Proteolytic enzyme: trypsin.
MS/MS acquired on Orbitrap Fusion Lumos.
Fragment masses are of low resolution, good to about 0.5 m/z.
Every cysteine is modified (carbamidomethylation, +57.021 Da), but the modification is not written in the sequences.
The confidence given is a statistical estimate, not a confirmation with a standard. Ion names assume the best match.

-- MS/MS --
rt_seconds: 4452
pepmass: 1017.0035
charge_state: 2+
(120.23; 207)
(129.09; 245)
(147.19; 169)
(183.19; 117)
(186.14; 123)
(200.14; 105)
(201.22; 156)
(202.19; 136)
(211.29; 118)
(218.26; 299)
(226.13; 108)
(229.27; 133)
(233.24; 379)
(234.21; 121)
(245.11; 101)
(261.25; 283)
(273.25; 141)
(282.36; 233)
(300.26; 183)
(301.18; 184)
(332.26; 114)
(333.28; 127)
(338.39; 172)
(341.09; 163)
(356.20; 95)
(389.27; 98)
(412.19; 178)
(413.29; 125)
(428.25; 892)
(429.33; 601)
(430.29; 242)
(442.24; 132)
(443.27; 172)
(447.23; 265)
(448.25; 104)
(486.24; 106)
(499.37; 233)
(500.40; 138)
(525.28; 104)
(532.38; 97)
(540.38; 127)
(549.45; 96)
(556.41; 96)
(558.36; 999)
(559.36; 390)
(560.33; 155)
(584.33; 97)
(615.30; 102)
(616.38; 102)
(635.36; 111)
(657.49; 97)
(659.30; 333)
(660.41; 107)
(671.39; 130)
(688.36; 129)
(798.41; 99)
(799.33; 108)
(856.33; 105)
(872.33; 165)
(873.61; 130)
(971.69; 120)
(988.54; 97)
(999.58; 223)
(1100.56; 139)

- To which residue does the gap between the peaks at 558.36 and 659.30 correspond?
  Measured gap 100.94 versus residue mass 101.05: a match to threonine (T).

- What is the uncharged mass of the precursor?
  The calculation (m/z − 1.00728) × 2 returns 2031.992 Da.

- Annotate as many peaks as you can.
  m/z 147.19: y1
m/z 218.26: y2
m/z 333.28: y3
m/z 558.36: y5
m/z 659.30: y6
m/z 971.69: y9
m/z 1100.56: y10
m/z 616.38: y11^2
m/z 261.25: b2
m/z 332.26: b3
m/z 447.23: b4
m/z 560.33: b5
m/z 688.36: b6
m/z 200.14: y2-H2O
m/z 443.27: y4-H2O
m/z 671.39: b6-NH3
m/z 233.24: a2
m/z 532.38: a5
m/z 448.25: b4 isotope
m/z 559.36: y5 isotope

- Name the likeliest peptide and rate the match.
  FLADIQNMEVNVTPQDAK, probability 99%

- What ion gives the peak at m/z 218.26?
  The ion y2 accounts for m/z 218.26: the last 2 residues (AK), charge 1+.

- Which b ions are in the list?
  b2, b3, b4, b5 and b6.

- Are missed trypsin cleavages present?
  No, none.

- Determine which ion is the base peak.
  For m/z 558.36, the assignment is y5: the last 5 residues (PQDAK), charge 1+.